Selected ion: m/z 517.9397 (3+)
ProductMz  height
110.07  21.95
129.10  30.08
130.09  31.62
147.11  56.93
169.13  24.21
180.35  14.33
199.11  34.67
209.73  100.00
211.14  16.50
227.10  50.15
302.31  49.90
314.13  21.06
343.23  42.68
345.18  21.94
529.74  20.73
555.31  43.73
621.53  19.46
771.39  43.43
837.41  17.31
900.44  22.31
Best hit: KSEPIPEANNEPVK, good, 90%
PTMs: none; Calculated monoisotopic mass: 1550.7940 Da; Precursor error: +2.1 ppm; Matched intensity: 58%; Bond coverage: 5 of 13; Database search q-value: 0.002; Protein: Protein disulfide-isomerase (PDI, P80284); Protein's organism: Hordeum vulgare; Precursor neutral mass: 1550.797 Da; Order not fixed by the main ion series: K1-E3, P4-I5, P6-E7, A8-E11, P12-V13
Fragment annotation: {"y1-H2O": 129.10, "y1-NH3": 130.09, "y1": 147.11, "b2-NH3": 199.11, "internal PI": 211.14, "internal EP": 227.10, "internal SEP": 314.13, "y3": 343.23, "b3": 345.18, "b5": 555.31, "y7": 771.39}

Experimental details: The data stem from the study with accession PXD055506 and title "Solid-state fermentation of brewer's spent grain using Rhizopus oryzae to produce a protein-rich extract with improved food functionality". The study's record names Hordeum vulgare and Rhizopus arrhizus. Proteins extracted in iST PreOmics Lyse buffer with focused ultrasonication, digested with the iST PreOmics kit; LC-MS/MS on a Q Exactive HF. Sample details: treatment: solid-state fermentation with Rhizopus oryzae; material: brewer's spent grain. For digestion, trypsin was used. Spectra were recorded on Q Exactive HF using HCD fragmentation.